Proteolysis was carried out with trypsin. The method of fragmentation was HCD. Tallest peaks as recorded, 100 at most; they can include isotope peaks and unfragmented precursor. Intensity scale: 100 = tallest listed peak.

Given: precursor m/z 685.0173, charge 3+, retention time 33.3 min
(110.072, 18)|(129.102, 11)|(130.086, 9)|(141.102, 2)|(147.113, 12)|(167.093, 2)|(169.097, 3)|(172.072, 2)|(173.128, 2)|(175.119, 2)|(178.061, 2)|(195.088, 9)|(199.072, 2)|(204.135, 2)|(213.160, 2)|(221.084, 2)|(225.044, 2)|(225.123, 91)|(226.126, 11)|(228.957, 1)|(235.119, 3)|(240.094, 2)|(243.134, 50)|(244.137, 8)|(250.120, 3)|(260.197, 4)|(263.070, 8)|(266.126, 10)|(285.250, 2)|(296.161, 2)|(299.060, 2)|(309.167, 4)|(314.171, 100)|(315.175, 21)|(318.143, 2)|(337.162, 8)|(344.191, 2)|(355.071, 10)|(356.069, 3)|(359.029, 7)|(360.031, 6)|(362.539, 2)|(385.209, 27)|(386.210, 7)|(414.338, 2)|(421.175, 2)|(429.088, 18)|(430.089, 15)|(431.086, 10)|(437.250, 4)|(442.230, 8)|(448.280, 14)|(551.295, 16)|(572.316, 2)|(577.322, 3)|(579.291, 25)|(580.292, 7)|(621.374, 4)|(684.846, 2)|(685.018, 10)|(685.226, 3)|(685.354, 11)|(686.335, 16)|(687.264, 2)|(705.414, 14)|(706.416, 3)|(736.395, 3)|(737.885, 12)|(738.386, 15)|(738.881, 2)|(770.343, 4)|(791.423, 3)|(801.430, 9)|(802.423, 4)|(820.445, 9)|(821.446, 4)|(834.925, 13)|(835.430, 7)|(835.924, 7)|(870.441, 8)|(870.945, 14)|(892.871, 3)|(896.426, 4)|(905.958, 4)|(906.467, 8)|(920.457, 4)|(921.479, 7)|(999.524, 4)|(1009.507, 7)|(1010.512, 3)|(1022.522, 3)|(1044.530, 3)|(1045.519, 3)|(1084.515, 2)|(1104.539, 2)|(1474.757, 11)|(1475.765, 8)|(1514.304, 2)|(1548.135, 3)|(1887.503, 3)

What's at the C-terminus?
Lysine [K].

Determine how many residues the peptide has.
19 residues in total.

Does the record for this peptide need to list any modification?
Yes, the peptide has acetylation on the N-terminus.

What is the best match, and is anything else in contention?
1. (+42.01)-SLAAGHPGYISHDKETSIK: firm

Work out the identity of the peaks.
[(314.17, "b3"), (225.12, "b2-H2O"), (243.13, "b2"), (385.21, "b4"), (579.29, "b6"), (315.18, "b3 isotope"), (110.07, "imm(H)"), (551.30, "a6"), (738.39, "y13++ isotope"), (705.41, "y6"), (448.28, "y4"), (870.95, "y16++ isotope"), (834.93, "y15++"), (737.89, "y13++"), (147.11, "y1"), (226.13, "b2-H2O isotope"), (685.35, "precursor+++ isotope"), (129.10, "y1-H2O"), (1474.76, "y13"), (266.13, "internal AGH"), (685.02, "precursor+++"), (130.09, "y1-NH3"), (195.09, "internal GH"), (820.45, "y7"), (870.44, "y16++"), (337.16, "internal AAGH"), (442.23, "b5"), (906.47, "y17++ isotope"), (244.14, "b2 isotope"), (1475.77, "y13 isotope"), (1009.51, "b10"), (386.21, "b4 isotope"), (835.43, "y15++ isotope"), (580.29, "b6 isotope"), (905.96, "y17++"), (821.45, "y7 isotope"), (260.20, "y2"), (896.43, "b9"), (1044.53, "y9"), (235.12, "internal HP"), (577.32, "y5"), (1010.51, "b10 isotope"), (706.42, "y6 isotope"), (738.88, "y13++ 2nd isotope"), (296.16, "b3-H2O"), (318.14, "internal PGY"), (167.09, "internal GH-CO")]

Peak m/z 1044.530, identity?
m/z 1044.530, ion y9, the last 9 residues (SHDKETSIK), charge 1+.

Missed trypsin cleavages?
Missed sites: 1, after K14.

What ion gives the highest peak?
What appears at m/z 314.171 is b3, namely the first 3 residues (SLA), charge 1+.

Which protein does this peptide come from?
Folliculin (FLCN, Q8NFG4), residues 87 to 105.